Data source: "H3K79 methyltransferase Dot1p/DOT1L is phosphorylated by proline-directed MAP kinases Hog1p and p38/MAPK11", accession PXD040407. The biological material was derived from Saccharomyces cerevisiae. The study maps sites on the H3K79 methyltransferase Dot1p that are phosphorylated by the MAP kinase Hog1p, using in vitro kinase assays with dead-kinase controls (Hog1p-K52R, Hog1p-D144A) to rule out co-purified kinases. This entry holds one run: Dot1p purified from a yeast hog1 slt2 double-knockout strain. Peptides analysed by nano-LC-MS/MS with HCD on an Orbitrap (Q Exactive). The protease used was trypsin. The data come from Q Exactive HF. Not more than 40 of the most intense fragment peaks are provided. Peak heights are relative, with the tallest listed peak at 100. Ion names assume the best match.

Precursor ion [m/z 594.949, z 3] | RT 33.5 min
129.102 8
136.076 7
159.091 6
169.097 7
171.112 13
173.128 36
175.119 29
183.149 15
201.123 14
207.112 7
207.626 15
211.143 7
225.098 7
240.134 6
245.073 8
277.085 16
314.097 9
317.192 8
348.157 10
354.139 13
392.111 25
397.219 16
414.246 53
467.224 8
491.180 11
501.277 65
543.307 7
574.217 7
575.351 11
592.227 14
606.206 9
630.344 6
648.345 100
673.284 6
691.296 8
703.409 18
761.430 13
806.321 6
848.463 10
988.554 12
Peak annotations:
* 175.119 = y1+
* 317.192 = y3+
* 414.246 = y4+
* 207.626 = y4++
* 501.277 = y5+
* 648.345 = y6+
* 761.430 = y7+
* 848.463 = y8+
* 201.123 = b2+
* 348.157 = b3+
* 592.227 = b5+
* 691.296 = b6+
* 806.321 = b7+
* 397.219 = y4-NH3+
* 574.217 = b5-H2O+
* 673.284 = b6-H2O+
* 173.128 = a2+
* 169.097 = int PA
* 240.134 = int PAA
* 277.085 = int M[+15.9949]E
* 392.111 = int M[+15.9949]ED
* 491.180 = int VM[+15.9949]ED
Proposed peptides:
* TVM[+15.9949]EDVDESLFSPAAR: 0.90
Molecular formula: C75H119N19O29S
Backbone bonds with an ion: 12 of 15
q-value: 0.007
Protein match: Histone-lysine N-methyltransferase, H3 lysine-79 specific (DOT1, Q04089)
Specificity: one end was not made by the enzyme
Residues whose order the peaks leave open: T1-V2, E4-D5